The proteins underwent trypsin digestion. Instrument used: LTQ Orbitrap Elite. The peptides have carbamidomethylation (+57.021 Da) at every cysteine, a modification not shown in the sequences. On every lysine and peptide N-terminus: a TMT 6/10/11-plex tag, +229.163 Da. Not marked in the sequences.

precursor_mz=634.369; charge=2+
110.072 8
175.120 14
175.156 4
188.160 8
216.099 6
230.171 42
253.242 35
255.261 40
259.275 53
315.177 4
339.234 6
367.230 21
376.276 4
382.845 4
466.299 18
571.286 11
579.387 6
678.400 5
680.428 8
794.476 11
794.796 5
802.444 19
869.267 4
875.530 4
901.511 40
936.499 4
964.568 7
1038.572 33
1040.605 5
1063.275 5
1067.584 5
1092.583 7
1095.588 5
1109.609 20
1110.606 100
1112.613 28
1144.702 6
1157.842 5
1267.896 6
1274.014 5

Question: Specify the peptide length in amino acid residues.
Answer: 9 residues long.

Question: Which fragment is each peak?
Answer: Imm-H (110.072) | y1 (175.120) | whole tag (230.171) | a1 (339.234) | b1 (367.230) | b2 (466.299) | y5-NH3 (571.286) | b3 (579.387) | b4 (680.428) | b5 (794.476) | y7 (802.444) | y8 (901.511)

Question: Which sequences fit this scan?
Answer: {"HVLTNLGER": "confident"}

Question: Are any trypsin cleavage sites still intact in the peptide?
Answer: None.